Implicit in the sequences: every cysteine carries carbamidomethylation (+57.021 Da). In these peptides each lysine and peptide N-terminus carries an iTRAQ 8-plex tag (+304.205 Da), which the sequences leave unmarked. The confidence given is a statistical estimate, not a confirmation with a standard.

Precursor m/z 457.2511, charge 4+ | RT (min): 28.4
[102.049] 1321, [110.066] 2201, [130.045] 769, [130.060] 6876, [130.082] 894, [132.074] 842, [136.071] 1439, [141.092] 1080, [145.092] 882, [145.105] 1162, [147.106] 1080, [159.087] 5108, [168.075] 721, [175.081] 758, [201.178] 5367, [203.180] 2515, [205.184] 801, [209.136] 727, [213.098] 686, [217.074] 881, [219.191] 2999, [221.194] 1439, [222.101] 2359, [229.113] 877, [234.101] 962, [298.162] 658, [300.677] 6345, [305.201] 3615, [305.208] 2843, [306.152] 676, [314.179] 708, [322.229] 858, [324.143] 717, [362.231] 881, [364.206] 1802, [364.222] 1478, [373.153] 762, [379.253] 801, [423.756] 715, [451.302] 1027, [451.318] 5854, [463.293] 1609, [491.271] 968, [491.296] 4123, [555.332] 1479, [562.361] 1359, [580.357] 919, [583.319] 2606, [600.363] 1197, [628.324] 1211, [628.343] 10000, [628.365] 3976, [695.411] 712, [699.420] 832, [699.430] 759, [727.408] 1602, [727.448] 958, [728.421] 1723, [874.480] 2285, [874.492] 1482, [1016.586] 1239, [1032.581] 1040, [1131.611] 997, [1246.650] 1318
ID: WHVFWADEK (prob. 99%)
Molecular formula: C74[13C]14H124N20[15N]2O20
Matched intensity: 28%
Bond coverage: 7 of 8
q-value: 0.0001
Precursor neutral mass: 1824.975 Da
Order taken from the database: W5-A6
Peak identities: b3²⁺ 364.206, int(WAD) 373.153, y1 451.318, a1 463.293, b1 491.296, y2-H2O 562.361, y2 580.357, a2 600.363, b2 628.343, a3 699.420, b3 727.408, b4 874.492, b6 1131.611, b7 1246.650

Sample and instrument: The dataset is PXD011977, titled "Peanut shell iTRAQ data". The sample was obtained from Arachis hypogaea. Sample conditions: run type: fraction series; material: shell; extract: high-pH reversed-phase peptide fraction; itraq channels: mixed treatment conditions. Protease used: trypsin. Instrument = TripleTOF 5600.